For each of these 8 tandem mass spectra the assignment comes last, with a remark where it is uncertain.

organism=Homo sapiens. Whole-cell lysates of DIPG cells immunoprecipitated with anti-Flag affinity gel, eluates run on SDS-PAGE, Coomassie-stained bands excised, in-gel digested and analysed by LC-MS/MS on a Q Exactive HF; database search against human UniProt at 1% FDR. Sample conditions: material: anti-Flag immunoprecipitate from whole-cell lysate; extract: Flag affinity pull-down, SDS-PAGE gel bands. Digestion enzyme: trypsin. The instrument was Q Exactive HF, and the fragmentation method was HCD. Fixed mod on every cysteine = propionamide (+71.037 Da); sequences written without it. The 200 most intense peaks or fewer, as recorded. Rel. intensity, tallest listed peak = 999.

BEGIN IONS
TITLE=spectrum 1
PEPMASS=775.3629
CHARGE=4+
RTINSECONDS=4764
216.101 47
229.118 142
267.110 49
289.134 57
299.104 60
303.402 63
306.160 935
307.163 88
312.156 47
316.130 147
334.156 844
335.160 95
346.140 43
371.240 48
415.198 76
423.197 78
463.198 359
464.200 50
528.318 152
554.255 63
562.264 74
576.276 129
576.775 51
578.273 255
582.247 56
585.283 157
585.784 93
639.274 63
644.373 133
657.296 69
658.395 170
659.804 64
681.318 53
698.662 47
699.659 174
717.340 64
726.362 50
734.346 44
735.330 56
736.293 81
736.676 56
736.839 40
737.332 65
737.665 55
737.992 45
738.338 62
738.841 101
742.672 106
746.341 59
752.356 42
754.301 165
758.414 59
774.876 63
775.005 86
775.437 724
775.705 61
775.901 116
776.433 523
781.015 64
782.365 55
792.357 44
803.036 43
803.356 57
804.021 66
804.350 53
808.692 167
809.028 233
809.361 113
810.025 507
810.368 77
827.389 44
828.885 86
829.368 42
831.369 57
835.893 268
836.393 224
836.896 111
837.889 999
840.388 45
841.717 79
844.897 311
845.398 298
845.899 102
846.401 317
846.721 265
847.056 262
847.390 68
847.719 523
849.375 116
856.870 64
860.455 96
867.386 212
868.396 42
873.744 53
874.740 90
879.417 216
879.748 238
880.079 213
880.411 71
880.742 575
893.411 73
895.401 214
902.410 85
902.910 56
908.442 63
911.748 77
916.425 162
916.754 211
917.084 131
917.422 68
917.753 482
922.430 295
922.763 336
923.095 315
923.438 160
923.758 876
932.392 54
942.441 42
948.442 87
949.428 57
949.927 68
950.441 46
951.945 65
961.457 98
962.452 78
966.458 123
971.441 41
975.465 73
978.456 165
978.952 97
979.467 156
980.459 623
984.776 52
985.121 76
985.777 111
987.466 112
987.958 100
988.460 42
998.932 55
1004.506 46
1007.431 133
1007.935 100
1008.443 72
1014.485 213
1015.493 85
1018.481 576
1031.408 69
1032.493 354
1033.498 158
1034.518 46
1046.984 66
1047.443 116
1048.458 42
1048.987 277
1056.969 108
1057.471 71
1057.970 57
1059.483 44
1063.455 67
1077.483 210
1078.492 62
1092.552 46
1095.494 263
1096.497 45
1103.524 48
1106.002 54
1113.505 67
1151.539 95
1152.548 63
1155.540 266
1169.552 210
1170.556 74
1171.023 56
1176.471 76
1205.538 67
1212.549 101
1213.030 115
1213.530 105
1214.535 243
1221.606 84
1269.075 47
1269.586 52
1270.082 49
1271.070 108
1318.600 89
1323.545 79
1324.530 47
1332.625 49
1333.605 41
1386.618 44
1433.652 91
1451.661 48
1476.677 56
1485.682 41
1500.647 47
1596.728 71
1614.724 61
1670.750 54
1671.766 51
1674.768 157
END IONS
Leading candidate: no reliable match

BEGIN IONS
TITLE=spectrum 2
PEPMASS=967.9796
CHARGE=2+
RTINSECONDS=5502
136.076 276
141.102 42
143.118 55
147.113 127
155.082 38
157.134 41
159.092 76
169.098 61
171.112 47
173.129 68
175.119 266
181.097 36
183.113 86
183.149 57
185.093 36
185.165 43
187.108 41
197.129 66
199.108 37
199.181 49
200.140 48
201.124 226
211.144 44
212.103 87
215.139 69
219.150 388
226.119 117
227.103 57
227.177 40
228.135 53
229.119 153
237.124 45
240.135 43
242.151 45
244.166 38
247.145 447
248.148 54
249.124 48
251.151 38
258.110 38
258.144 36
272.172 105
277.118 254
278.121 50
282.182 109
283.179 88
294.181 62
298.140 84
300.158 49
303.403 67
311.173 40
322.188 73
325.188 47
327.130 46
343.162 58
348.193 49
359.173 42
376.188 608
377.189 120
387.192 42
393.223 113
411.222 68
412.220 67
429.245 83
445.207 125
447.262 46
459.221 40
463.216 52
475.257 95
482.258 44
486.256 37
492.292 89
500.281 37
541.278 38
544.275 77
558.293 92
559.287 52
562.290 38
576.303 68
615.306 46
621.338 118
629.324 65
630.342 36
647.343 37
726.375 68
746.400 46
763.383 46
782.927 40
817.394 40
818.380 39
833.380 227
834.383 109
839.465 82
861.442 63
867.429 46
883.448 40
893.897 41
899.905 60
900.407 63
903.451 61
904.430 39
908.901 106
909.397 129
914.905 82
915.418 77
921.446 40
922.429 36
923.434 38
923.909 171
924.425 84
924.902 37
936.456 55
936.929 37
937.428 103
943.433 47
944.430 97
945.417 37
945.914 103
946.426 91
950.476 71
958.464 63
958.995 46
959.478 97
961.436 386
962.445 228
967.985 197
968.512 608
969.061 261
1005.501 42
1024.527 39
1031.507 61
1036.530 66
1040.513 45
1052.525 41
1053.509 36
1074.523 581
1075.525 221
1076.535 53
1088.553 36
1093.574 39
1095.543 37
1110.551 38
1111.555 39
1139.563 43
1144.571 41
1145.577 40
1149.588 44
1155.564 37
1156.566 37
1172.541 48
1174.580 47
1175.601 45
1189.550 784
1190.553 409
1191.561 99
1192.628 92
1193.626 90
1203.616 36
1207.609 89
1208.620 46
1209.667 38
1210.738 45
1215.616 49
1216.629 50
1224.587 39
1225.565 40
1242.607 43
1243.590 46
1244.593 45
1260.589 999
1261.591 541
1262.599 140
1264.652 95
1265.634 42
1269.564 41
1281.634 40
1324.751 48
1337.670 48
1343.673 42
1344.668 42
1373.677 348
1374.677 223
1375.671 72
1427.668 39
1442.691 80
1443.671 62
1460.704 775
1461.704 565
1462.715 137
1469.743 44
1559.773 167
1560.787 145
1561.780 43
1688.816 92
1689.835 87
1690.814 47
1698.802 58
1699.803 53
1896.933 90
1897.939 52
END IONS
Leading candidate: VFEVSLADLQN[Ammonia-loss]DEVAFR 0.70
Assignments: y(11) 1260.59; y(10) 1189.55; y(13) 1460.70; b(3) 376.19; y(9) 1074.52; y(13) isotope 1461.70; y(11) isotope 1261.59; b(2) 247.15; y(10) isotope 1190.55; a(2) 219.15; y(8) 961.44; y(12) 1373.68; y(1) 175.12; FE internal 277.12; y(8) isotope 962.45; y(7) 833.38; SL internal 201.12; y(12) isotope 1374.68; y(9) isotope 1075.53; parent 2+ 967.99; y(14) 1559.77; EV internal 229.12; y(14) isotope 1560.79; y(11) 2nd isotope 1262.60; y(13) 2nd isotope 1462.72; b(3) isotope 377.19; y(5) 621.34; y(3) 393.22; y(7) isotope 834.38; y(10) 2nd isotope 1191.56; b(4) 475.26; y(15) 1688.82; y(4) 492.29; SL-H2O internal 183.11; y(13)-H2O 1442.69; b(5)-H2O 544.28; y(2) 322.19; y(12) 2nd isotope 1375.67; SL-CO internal 173.13; b(8) 861.44; b(13) 1443.67; VS-H2O internal 169.10; VA-CO internal 143.12; b(2) isotope 248.15; y(9) 2nd isotope 1076.54; FE internal isotope 278.12; a(3) 348.19; LAD internal 300.16; FE-CO internal 249.12; y(8)-H2O 943.43; VA internal 171.11; a(4) 447.26; LQ internal 242.15; y(14) 2nd isotope 1561.78; VS internal 187.11; b(5) 562.29

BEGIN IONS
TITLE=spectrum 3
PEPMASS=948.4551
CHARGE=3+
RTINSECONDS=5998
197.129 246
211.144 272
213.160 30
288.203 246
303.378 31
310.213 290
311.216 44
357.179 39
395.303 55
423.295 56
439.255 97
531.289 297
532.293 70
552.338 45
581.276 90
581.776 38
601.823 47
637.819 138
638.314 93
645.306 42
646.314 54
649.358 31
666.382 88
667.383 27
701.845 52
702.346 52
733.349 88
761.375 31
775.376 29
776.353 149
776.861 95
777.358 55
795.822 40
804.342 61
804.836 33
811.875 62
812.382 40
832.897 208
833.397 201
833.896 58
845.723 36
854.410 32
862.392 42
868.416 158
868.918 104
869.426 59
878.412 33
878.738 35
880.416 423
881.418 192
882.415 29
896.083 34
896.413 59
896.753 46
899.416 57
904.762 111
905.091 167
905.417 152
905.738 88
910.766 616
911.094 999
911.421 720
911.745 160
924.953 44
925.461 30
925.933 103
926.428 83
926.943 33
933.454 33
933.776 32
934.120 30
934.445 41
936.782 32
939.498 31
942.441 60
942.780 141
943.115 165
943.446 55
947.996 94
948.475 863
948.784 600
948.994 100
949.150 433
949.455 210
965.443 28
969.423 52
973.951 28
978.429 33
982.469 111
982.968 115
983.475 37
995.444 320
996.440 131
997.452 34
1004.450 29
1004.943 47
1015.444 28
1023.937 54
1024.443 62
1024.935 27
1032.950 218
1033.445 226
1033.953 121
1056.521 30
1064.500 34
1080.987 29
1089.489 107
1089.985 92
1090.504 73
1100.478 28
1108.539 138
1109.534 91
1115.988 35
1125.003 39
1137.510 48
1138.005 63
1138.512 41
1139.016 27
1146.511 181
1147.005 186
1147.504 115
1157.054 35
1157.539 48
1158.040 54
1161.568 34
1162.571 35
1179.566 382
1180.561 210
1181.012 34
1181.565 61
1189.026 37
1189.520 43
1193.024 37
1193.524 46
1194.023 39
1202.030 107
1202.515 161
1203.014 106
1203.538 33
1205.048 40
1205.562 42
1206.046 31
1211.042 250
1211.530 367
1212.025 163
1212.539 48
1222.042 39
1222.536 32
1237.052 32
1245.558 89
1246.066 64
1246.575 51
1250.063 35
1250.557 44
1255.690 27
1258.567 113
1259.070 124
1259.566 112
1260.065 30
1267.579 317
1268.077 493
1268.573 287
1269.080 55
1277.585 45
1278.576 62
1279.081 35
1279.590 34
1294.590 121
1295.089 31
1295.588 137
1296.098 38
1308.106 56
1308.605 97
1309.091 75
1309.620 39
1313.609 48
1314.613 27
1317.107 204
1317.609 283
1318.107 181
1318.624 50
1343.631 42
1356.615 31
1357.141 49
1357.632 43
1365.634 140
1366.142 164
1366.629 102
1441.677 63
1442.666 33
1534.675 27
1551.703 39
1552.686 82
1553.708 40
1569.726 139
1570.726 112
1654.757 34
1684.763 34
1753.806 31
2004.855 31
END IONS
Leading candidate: no confident match

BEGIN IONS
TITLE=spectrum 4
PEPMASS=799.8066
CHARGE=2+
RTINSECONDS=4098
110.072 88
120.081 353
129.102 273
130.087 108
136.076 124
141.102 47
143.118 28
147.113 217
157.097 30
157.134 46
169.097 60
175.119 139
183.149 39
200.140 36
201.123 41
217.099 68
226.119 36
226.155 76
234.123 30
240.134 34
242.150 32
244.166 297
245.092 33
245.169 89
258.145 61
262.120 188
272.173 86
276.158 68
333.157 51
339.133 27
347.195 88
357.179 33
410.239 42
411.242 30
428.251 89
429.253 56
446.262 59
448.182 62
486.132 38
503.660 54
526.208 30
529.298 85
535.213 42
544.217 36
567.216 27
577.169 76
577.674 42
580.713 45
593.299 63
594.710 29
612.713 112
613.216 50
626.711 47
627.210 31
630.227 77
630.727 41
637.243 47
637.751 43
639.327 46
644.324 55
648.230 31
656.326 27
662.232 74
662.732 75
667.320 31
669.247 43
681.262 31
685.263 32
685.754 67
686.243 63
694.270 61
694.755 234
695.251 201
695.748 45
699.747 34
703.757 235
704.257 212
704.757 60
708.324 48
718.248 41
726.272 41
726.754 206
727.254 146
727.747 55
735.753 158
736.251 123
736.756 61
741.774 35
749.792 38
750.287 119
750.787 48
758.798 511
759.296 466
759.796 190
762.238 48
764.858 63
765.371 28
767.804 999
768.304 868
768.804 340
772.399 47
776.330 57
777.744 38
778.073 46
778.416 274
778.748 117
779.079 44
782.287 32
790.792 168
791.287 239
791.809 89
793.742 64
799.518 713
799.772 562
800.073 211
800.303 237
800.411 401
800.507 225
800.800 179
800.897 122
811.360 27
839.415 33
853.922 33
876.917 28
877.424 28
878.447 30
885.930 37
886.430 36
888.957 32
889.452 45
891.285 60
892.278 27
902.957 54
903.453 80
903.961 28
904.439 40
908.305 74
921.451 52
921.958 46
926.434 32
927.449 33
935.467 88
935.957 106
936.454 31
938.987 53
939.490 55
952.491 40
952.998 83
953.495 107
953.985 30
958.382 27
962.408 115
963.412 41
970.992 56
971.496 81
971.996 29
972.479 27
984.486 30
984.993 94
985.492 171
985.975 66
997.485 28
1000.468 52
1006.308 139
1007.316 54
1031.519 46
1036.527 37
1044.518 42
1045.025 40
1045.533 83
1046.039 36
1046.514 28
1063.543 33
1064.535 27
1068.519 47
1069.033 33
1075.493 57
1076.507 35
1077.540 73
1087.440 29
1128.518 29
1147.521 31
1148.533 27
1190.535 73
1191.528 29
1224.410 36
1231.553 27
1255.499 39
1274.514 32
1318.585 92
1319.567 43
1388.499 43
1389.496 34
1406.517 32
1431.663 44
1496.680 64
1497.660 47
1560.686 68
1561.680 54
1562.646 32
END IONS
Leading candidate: FNADEFEDM[Oxidation]VAEK and a calcium ion in place of two protons (+37.947 Da), position not fixed by the fragments 0.90
Assignments: parent-CH4SO 2+ 767.80; parent-CH4SO 2+ isotope 768.30; imm. F 120.08; parent-CH4SO 2+ 2nd isotope 768.80; y(1)-H2O 129.10; parent-NH3 2+ 791.29; y(1) 147.11; b(2) 262.12; parent-H2O 2+ 790.79; b(8) 1006.31; y(1)-NH3 130.09; y(4)-H2O 428.25; y(3) 347.20; y(5)-CH4SO 529.30; y(2) 276.16; y(5) 593.30; b(4) 448.18; y(2)-H2O 258.15; y(12)-CH4SO 2+ 694.27; b(7) 891.29; y(4) 446.26; y(6)-CH4SO 644.32; b(8) isotope 1007.32; b(3) 333.16; y(6) 708.32; b(6) 762.24; y(11) 2+ 669.25; b(12)-CH4SO 1388.50; y(12) 2+ 726.27; b(12)-CH4SO isotope 1389.50; b(2)-NH3 245.09; a(2) 234.12; y(9)-H2O 2+ 567.22

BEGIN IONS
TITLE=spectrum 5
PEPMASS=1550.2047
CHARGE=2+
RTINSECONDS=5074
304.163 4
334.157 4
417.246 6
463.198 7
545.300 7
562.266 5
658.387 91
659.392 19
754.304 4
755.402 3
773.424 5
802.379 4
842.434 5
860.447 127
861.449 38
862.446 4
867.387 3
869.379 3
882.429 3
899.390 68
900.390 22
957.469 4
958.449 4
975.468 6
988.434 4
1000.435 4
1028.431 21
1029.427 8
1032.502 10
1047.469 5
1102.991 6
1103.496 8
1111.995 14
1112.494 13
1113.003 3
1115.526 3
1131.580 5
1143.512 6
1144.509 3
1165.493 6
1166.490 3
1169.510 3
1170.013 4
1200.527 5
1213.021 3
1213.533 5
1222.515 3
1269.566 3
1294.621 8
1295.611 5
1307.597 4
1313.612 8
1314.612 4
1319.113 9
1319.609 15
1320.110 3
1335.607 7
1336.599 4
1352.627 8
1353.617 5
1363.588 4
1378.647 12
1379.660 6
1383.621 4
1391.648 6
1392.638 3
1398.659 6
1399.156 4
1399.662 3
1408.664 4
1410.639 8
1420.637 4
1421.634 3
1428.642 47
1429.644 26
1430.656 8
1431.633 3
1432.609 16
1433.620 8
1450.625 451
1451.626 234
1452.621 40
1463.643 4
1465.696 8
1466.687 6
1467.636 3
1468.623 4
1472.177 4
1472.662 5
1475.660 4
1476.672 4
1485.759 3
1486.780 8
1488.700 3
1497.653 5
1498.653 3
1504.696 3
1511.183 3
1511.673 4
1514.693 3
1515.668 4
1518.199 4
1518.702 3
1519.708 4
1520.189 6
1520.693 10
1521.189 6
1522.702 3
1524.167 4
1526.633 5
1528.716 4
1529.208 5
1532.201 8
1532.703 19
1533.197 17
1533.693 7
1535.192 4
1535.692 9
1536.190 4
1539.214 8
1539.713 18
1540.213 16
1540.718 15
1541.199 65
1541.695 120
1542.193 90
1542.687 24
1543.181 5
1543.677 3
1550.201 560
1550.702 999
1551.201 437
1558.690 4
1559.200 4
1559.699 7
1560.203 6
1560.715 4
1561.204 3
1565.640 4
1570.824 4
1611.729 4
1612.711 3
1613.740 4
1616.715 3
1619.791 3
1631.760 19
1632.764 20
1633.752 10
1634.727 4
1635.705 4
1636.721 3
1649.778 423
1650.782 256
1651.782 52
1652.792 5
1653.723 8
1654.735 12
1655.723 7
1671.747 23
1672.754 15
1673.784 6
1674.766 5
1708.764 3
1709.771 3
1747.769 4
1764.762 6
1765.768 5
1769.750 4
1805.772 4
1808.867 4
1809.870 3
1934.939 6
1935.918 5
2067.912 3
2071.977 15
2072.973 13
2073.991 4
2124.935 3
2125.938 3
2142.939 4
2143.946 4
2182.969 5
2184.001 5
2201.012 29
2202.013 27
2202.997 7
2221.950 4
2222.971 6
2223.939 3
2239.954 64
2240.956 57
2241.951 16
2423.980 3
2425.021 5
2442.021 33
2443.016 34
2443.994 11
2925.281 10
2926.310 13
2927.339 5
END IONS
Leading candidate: FWEVISDEHGIDPSGNYVGDSDLQLER + a sodium ion in place of a proton (+21.982 Da) (site open) 0.90
Assignments: parent 2+ isotope 1550.70; parent 2+ 1550.20; b(12) 1450.63; parent 2+ 2nd isotope 1551.20; y(15) 1649.78; y(15) isotope 1650.78; b(12) isotope 1451.63; y(7) 860.45; parent-H2O 2+ isotope 1541.70; y(5) 658.39; parent-H2O 2+ 2nd isotope 1542.19; b(7) 899.39; parent-H2O 2+ 1541.20; b(20) 2239.95; b(20) isotope 2240.96; y(15) 2nd isotope 1651.78; b(12) 2nd isotope 1452.62; y(7) isotope 861.45; b(22) isotope 2443.02; b(22) 2442.02; y(20) 2201.01; y(20) isotope 2202.01; parent-H2O 2+ 3rd isotope 1542.69; b(7) isotope 900.39; b(8) 1028.43; y(15)-H2O isotope 1632.76; y(15)-H2O 1631.76; y(5) isotope 659.39; b(20) 2nd isotope 2241.95; b(12)-H2O 1432.61; y(24) 2+ isotope 1319.61; y(19) 2071.98; y(19) isotope 2072.97; y(9) 1032.50; b(26) 2925.28; y(24) 2+ 1319.11; y(14)-NH3 1535.69; b(12)-H2O isotope 1433.62; b(8) isotope 1029.43; y(13) 1465.70; y(11) 1294.62; b(3) 463.20; b(11) 1335.61; y(4) 545.30; b(9) 1165.49; y(12)-NH3 1391.65; y(8) 975.47; b(20)-H2O isotope 2222.97; y(13) isotope 1466.69; y(3) 417.25; y(22) 2425.02; y(6) 773.42; y(20)-NH3 2184.00; y(22) 2+ isotope 1213.53; y(10) 1131.58; y(7)-H2O 842.43; y(15) 3rd isotope 1652.79; b(4) 562.27; y(26) 2+ 1476.67; a(8) 1000.44; y(8)-H2O 957.47; b(11) isotope 1336.60; y(8)-NH3 958.45; b(20)-H2O 2221.95; y(25) 2+ 1383.62; y(7) 2nd isotope 862.45; y(19) 2nd isotope 2073.99; y(2) 304.16; y(16)-NH3 1747.77; y(12) 1408.66; b(14) 1634.73; a(11) 1307.60; y(21) 2+ isotope 1170.01; b(16) 1805.77; b(2) 334.16; b(19) 2124.94; b(9) isotope 1166.49; b(10) 1222.52; y(6)-H2O 755.40; y(24) 2+ 2nd isotope 1320.11; b(14)-H2O 1616.72; b(18) 2067.91; b(19) isotope 2125.94; y(23) 2+ 1269.57; y(21) 2+ 1169.51; b(22)-H2O 2423.98; y(22) 2+ 1213.02

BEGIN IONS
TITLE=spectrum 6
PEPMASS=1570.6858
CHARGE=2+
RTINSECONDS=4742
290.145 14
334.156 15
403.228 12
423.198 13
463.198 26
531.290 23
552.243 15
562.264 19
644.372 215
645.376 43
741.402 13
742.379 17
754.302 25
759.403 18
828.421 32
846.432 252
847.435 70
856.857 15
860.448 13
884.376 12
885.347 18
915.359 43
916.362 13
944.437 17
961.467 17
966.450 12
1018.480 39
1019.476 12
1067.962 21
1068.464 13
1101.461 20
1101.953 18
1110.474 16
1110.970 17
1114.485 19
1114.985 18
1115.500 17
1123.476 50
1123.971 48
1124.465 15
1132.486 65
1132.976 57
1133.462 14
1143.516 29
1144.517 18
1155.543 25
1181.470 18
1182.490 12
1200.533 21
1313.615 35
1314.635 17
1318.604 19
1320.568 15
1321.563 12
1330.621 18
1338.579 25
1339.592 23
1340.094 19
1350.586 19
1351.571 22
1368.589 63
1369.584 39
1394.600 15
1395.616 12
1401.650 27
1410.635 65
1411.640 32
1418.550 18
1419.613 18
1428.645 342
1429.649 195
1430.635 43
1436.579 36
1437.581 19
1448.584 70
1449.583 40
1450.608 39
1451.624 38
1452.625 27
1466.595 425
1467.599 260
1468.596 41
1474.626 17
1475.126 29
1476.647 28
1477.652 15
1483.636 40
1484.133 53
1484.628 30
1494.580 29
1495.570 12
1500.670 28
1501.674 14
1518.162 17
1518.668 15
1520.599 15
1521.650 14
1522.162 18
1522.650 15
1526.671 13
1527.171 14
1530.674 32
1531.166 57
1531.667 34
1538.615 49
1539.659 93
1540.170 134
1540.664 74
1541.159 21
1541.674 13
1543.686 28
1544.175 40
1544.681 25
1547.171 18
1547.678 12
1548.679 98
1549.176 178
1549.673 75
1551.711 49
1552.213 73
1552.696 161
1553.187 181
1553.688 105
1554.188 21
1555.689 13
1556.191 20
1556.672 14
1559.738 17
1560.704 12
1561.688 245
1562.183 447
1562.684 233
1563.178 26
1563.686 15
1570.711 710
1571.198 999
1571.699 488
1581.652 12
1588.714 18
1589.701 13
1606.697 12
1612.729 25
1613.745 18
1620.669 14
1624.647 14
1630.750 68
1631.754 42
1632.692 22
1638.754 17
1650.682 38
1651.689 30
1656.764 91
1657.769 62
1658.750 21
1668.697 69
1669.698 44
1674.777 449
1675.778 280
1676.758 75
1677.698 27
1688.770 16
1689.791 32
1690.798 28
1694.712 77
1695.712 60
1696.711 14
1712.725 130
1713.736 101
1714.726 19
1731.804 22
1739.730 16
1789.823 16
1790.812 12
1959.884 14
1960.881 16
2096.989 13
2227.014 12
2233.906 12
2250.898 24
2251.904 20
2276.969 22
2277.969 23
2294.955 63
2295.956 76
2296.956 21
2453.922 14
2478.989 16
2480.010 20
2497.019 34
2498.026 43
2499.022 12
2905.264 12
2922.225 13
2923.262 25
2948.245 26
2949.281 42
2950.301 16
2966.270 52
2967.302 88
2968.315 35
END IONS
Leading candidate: no confident match

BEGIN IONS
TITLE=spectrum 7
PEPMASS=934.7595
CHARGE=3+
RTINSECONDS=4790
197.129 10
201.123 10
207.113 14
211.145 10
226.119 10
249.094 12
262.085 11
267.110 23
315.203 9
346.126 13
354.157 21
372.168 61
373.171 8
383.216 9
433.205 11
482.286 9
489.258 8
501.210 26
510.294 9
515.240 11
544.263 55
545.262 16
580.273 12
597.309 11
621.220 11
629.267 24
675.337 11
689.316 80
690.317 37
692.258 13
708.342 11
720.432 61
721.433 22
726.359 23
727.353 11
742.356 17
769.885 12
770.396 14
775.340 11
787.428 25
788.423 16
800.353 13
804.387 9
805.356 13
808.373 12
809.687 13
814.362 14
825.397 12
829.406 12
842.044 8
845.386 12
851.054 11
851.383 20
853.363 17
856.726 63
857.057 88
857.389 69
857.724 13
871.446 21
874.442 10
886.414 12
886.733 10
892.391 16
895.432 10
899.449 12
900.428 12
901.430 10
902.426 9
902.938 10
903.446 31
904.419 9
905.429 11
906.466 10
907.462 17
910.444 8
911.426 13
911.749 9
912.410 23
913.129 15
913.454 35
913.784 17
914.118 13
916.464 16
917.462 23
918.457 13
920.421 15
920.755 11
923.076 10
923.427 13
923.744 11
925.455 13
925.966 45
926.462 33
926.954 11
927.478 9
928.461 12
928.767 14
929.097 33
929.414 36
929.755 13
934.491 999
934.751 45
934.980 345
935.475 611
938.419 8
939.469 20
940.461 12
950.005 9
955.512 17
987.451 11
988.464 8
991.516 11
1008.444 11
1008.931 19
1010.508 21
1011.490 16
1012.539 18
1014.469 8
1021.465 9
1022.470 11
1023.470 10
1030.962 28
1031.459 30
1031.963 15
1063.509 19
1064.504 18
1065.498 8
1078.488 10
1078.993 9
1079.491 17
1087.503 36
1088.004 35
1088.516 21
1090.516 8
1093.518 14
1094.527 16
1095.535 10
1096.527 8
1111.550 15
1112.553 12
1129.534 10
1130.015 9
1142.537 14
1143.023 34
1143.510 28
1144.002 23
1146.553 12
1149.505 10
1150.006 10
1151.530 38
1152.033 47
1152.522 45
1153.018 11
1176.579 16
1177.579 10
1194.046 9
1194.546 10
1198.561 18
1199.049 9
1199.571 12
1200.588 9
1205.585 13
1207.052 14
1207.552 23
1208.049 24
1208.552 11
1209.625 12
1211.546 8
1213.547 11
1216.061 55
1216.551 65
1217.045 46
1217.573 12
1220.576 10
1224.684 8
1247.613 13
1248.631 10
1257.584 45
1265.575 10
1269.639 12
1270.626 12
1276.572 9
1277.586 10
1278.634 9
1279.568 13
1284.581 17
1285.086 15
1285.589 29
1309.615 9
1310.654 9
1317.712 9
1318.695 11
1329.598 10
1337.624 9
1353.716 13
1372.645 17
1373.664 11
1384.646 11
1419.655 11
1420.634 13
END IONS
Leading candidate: AYHEQLSVAEITNACFEPANQMVK plus a calcium ion in place of two protons (+37.947 Da), site not determined 0.40
Assignments: y(22) 3+ isotope 857.06; y(22) 3+ 2nd isotope 857.39; y(22) 3+ 856.73; b(3) 372.17; y(21) 2+ 1216.06; y(20) 2+ isotope 1152.03; y(20) 2+ 1151.53; y(16)-NH3 2+ 929.41; y(19) 2+ 1087.50; y(19) 2+ isotope 1088.00; y(20)-NH3 2+ 1143.02; parent-NH3 3+ 929.10; y(18) 2+ isotope 1031.46; y(22) 2+ 2nd isotope 1285.59; y(18) 2+ 1030.96; b(4) 501.21; y(7) 787.43; b(5) 629.27; y(21)-NH3 2+ isotope 1208.05; y(21)-NH3 2+ 1207.55; b(3)-H2O 354.16; y(9) 1063.51; y(9) isotope 1064.50; b(6) 742.36; y(22) 2+ 1284.58; y(19)-H2O 2+ 2nd isotope 1079.49; y(8) 916.46; y(18) 2+ 2nd isotope 1031.96; y(22) 2+ isotope 1285.09; y(20)-H2O 2+ 1142.54; y(7)-NH3 770.40; parent-H2O 3+ 928.77; a(2) 207.11; y(21)-H2O 2+ 1207.05; b(11) 1279.57; y(22) 3+ 3rd isotope 857.72; b(8)-NH3 911.43; b(8) 928.46; y(8)-NH3 899.45; b(21) 2+ 1213.55; y(21)-NH3 2+ 2nd isotope 1208.55; b(17) 2+ 1008.44; y(17) 2+ 987.45; y(19)-H2O 2+ 1078.49; b(20) 2+ isotope 1150.01; b(20) 2+ 1149.51; y(19)-H2O 2+ isotope 1078.99; b(8)-H2O 910.44; b(3) isotope 373.17; y(9) 2nd isotope 1065.50

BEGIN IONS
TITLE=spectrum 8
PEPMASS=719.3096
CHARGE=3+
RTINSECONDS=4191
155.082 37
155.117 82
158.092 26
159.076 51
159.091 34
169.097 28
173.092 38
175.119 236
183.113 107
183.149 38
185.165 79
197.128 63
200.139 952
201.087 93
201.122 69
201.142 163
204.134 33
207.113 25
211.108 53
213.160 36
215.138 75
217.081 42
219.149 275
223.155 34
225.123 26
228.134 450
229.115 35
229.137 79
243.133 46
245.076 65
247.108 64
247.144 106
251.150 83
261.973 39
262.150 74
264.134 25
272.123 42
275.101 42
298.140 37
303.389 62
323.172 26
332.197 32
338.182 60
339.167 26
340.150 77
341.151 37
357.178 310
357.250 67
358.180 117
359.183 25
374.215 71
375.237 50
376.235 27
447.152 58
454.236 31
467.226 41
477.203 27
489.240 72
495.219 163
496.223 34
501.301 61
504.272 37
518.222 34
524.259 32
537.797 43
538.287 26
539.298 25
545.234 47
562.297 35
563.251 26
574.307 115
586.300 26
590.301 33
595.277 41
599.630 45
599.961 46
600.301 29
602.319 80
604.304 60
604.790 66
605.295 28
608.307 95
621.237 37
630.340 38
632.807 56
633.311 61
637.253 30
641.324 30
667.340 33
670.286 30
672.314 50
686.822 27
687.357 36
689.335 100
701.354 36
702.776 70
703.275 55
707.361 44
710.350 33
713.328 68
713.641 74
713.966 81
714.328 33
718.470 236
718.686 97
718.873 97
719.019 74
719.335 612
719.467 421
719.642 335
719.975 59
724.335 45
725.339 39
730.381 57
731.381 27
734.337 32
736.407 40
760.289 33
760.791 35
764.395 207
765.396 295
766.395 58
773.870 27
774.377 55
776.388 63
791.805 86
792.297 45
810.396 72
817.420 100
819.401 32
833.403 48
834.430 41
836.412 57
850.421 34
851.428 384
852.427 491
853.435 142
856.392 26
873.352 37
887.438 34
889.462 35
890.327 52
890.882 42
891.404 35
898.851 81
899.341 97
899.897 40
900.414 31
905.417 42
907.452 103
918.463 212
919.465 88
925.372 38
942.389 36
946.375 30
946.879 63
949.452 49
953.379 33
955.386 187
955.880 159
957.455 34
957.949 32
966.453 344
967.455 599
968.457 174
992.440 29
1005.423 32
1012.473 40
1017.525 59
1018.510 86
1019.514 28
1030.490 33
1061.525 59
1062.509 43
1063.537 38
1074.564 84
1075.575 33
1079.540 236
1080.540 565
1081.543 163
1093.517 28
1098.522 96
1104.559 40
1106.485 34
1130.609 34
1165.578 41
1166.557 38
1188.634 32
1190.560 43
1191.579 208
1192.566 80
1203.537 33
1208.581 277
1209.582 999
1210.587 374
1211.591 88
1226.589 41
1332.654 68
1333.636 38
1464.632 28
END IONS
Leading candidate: unknown